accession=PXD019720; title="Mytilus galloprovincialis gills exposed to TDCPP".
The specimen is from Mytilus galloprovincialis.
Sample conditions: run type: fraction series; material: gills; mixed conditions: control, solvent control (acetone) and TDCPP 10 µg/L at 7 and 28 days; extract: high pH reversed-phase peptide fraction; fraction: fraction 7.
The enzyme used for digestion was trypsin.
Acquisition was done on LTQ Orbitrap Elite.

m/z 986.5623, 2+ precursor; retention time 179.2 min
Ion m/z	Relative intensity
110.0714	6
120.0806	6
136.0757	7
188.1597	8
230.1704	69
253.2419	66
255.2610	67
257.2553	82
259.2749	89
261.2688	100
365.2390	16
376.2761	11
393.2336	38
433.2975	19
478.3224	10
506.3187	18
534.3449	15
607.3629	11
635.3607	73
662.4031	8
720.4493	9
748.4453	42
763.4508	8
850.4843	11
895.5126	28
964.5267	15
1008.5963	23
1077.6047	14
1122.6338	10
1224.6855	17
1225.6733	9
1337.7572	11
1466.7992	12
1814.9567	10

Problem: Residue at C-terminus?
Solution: That is lysine (K).

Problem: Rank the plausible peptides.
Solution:
- [+229.1629]-YIELFLNSTQTGK[+229.1629] (prob. 99%)

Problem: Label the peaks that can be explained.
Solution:
* 120.0806 = imm. F
* 136.0757 = imm. Y
* 230.1704 = intact tag
* 365.2390 = a1
* 376.2761 = y1
* 393.2336 = b1
* 433.2975 = y2
* 478.3224 = a2
* 506.3187 = b2
* 534.3449 = y3
* 607.3629 = a3
* 635.3607 = b3
* 662.4031 = y4
* 720.4493 = a4
* 748.4453 = b4
* 763.4508 = y5
* 850.4843 = y6
* 895.5126 = b5
* 964.5267 = y7
* 1008.5963 = b6
* 1077.6047 = y8
* 1122.6338 = b7
* 1224.6855 = y9
* 1337.7572 = y10
* 1466.7992 = y11

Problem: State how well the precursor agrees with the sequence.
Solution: Compared with the calculated m/z (986.5614), the error amounts to +0.9 ppm.

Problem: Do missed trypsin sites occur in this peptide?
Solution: No.

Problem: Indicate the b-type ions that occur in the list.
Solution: b1, b2, b3, b4, b5, b6 and b7.

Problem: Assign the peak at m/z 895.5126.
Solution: m/z 895.5126 = b5; the first 5 residues (YIELF), charge 1+.